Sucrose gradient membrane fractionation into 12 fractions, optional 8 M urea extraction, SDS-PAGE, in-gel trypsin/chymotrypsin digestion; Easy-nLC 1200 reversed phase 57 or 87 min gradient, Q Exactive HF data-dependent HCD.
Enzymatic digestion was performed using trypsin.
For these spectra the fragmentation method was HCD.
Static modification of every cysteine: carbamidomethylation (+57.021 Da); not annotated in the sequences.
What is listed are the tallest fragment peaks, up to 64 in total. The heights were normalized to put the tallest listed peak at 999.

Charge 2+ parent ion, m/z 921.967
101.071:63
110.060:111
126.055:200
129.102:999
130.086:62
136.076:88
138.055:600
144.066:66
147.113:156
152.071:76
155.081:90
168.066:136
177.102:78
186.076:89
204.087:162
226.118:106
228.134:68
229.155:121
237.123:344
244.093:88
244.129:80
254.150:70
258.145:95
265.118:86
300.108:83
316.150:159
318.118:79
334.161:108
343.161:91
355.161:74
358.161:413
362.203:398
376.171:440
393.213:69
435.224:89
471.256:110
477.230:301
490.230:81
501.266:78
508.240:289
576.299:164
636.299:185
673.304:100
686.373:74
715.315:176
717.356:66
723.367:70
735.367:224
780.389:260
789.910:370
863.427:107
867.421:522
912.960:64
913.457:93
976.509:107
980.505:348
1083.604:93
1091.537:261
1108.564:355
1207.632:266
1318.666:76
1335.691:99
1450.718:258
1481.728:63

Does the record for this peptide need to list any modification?
No, none to report.

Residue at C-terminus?
Lysine (K).

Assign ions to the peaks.
147.113 y1; 362.203 y3; 477.230 y4; 576.299 y5; 723.367 y6; 780.389 y7; 867.421 y8; 980.505 y9; 1108.564 y10; 1207.632 y11; 1335.691 y12; 1450.718 y13; 789.910 y14(2+); 265.118 b2; 393.213 b3; 508.240 b4; 636.299 b5; 735.367 b6; 863.427 b7; 976.509 b8; 1481.728 b13; 129.102 y1-H2O; 130.086 y1-NH3; 258.145 y2-NH3; 1091.537 y10-NH3; 1318.666 y12-NH3; 490.230 b4-H2O; 717.356 b6-H2O; 237.123 a2; 912.960 precursor-H2O(2+); 913.457 precursor-NH3(2+); 228.134 int(QV); 244.093 int(DQ); 244.129 int(KD); 343.161 int(DQV); 471.256 int(KDQV); 101.071 Imm-Q; 136.076 Imm-Y

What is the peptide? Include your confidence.
TYKDQVQLSGFVDSQK - almost certain, 99%

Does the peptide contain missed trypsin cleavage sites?
1 missed: after K3.

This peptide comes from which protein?
BON domain-containing protein (osmY_2, A0A130QCT0), residues 61 to 76.